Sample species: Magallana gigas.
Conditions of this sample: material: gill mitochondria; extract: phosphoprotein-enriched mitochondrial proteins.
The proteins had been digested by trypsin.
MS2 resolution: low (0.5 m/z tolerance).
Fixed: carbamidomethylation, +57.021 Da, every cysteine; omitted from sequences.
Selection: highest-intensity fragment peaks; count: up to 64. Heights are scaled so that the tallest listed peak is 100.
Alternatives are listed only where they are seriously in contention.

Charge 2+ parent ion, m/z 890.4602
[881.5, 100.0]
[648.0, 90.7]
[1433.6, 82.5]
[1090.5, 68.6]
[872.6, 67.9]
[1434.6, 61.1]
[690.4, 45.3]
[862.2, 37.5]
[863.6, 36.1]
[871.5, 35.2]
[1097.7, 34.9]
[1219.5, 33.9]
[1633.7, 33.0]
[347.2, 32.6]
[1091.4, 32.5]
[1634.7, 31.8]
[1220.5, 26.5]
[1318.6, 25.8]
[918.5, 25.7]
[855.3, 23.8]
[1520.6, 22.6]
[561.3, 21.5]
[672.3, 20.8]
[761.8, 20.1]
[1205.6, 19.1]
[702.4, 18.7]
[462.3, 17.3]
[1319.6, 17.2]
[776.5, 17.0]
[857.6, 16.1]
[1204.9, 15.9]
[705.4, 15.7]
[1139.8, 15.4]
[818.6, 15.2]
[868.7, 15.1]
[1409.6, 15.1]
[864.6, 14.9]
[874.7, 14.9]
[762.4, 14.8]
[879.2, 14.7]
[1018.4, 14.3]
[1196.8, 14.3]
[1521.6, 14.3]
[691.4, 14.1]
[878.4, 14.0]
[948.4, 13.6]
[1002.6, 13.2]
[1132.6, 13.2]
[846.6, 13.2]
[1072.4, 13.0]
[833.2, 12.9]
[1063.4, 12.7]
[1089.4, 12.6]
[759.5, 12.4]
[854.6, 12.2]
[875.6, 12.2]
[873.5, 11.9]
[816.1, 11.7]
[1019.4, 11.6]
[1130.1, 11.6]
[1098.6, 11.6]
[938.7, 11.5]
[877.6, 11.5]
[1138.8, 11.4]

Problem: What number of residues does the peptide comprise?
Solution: Residue count: 16.

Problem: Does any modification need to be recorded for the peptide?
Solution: No, none.

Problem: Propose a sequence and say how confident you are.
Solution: GSLLDYLRGDEVDSLK (confidence 0.99)

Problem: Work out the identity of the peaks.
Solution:
347.2 y(3)
462.3 y(4)
561.3 y(5)
690.4 y(6)
1018.4 y(9)
648.0 y(11)++
1409.6 y(12)
705.4 y(12)++
761.8 y(13)++
818.6 y(14)++
762.4 b(7)
918.5 b(8)
1090.5 b(10)
1219.5 b(11)
1318.6 b(12)
1433.6 b(13)
1520.6 b(14)
1633.7 b(15)
672.3 y(6)-H2O
862.2 y(8) or y(15)++
881.5 parent-H2O++
691.4 y(6) iso1
1019.4 y(9) iso1
1091.4 b(10) iso1
1220.5 b(11) iso1
1319.6 b(12) iso1
1434.6 b(13) iso1
1521.6 b(14) iso1
1634.7 b(15) iso1

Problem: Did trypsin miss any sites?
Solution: The missed-cleavage count is 1, with no cut after R8.

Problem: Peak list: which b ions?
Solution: b7, b8, b10, b11, b12, b13, b14 and b15.

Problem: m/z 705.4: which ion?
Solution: At m/z 705.4: y(12)++, corresponding to the last 12 residues (DYLRGDEVDSLK), charge 2+.

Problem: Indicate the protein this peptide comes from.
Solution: Tyrosine-protein kinase (A0A8W8LFJ1), residues 342 to 357; it is shared, with other genes numbering 3.